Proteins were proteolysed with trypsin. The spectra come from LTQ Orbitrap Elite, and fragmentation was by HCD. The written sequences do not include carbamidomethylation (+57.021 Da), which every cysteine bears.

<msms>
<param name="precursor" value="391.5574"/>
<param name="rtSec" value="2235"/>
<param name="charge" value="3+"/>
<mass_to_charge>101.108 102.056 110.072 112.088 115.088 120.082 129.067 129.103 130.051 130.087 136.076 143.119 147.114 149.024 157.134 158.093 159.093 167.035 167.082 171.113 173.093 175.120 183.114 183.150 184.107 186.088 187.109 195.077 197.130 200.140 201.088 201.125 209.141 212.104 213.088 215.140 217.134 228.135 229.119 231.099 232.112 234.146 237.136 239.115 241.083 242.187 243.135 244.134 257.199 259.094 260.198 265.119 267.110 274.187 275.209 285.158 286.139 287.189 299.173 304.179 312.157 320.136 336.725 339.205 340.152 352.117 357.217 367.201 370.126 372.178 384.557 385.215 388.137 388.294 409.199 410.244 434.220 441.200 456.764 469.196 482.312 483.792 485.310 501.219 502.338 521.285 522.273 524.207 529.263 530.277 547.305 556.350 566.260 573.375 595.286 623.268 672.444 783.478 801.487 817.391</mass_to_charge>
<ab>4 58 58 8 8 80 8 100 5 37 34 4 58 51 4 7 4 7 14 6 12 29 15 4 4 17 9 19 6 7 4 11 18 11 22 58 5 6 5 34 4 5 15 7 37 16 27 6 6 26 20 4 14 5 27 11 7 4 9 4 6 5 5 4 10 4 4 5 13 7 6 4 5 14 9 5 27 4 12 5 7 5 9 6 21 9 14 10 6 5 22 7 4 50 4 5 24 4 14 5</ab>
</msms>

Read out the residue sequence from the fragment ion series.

The precursor has m/z 391.5574 and charge 3+, which gives a neutral mass of 1171.650 Da.

y series from the C-terminal end, starting value H2O + H+ (19.018):
y1 147.114: +128.096 = K
y2 275.209: +128.095 = K
y3 388.294: +113.085 = L/I
y4 502.338: +114.044 = N
y5 573.375: +71.037 = A
y6 672.444: +99.069 = V
y7 801.487: +129.043 = E
The whole peptide (MH+) lies 371.17 above the last y ion, matching a gap, not read here

b ladder as read from the N-terminus, with a proton (1.007) as the base:
b2 243.135: +242.128 = a gap that fits E + L/I, or K + N (order open)
b3 372.178: +129.043 = E
b4 501.219: +129.041 = E

Result: [242.128]EEVANLKK, incomplete where a mass is shown. Any L could be I.

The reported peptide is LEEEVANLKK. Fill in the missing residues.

The gap of 242.128 is LE, calculated 242.127.
Whole peptide: calculated 1171.645 Da, measured 1171.650.

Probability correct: 99%
Ion assignments:
| m/z | ion |
|---|---|
| 101.108 | immonium K |
| 102.056 | immonium E |
| 129.103 | y1-H2O |
| 130.087 | y1-NH3 |
| 147.114 | y1 |
| 215.140 | a2 |
| 243.135 | b2 |
| 257.199 | y2-H2O |
| 275.209 | y2 |
| 285.158 | VAN internal |
| 287.189 | y5++ |
| 299.173 | ANL internal |
| 336.725 | y6++ |
| 370.126 | EEE-H2O internal |
| 372.178 | b3 |
| 388.137 | EEE internal |
| 388.294 | y3 |
| 456.764 | y8-H2O++ |
| 485.310 | y4-NH3 |
| 501.219 | b4 |
| 502.338 | y4 |
| 521.285 | y9-H2O++ |
| 556.350 | y5-NH3 |
| 573.375 | y5 |
| 672.444 | y6 |
| 783.478 | y7-H2O |
| 801.487 | y7 |